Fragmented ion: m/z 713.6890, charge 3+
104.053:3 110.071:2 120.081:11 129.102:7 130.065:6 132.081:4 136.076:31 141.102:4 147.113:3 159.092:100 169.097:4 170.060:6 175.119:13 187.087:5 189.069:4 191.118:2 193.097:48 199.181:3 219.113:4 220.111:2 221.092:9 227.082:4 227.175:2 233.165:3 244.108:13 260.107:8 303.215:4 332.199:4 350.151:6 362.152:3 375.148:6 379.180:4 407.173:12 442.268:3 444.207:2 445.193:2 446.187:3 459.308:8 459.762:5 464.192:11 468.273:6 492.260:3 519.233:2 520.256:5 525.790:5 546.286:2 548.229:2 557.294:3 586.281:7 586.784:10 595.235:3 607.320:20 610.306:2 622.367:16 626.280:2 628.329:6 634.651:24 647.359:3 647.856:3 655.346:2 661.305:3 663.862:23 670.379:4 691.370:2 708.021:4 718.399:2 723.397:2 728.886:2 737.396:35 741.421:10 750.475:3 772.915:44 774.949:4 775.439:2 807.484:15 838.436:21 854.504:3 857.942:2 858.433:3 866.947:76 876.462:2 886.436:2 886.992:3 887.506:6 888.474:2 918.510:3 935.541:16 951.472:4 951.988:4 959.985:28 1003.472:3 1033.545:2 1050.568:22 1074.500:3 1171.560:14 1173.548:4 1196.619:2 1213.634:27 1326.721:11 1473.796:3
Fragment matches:
175.119 → y1 +R
303.215 → y2 +K
459.308 → y4 +GV
622.367 → y5 +Y
807.484 → y7 +GK
935.541 → y8 +Q
468.273 → y8 2+
1050.568 → y9 +D
525.790 → y9 2+
1213.634 → y10 +Y
607.320 → y10 2+
1326.721 → y11 +L
663.862 → y11 2+
1473.796 → y12 +F
737.396 → y12 2+
772.915 → y13 2+ +A
838.436 → y14 2+ +M
866.947 → y15 2+ +G
959.985 → y16 2+ +W
221.092 → b2 +GY
407.173 → b3 +W
464.192 → b4 +G
595.235 → b5 +M
918.510 → y8-NH3
459.762 → y8-NH3 2+
1033.545 → y9-NH3
1196.619 → y10-NH3
655.346 → y11-NH3 2+
728.886 → y12-NH3 2+
857.942 → y15-H2O 2+
858.433 → y15-NH3 2+
951.472 → y16-NH3 2+
446.187 → b4-H2O
193.097 → a2
379.180 → a3
708.021 → precursor-NH3 3+
189.069 → GM internal
191.118 → AF-CO internal
219.113 → AF internal
244.108 → WG internal
260.107 → GMA internal
332.199 → AFL internal
350.151 → YW internal
375.148 → WGM internal
104.053 → imm. M
120.081 → imm. F
136.076 → imm. Y
159.092 → imm. W
Peptide: GYWGMAFLYDQGKYGVKR, probability 99%
Mods: none
Bonds covered: 14 of 17
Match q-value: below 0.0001
Organism: Akkermansia muciniphila
Further peaks fit a co-eluting peptide: ILADSGIAIIPADNLDEAAQK/3 at m/z 713.39, with y1 147.113, b2 227.175, y5 546.286, b6 557.294, b7 670.379, b9 854.504, y9 1003.472, y10 1074.500, y11 1171.560

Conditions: Sample source (organism): Akkermansia muciniphila ATCC BAA-835. Sample details: strain: MucT (ATCC BAA-835); material: cells; medium: basal medium; treatment: vehicle control; time: 12 h. The sample was digested using trypsin. Peptides were fragmented with HCD and the spectra were recorded on Orbitrap Exploris 480.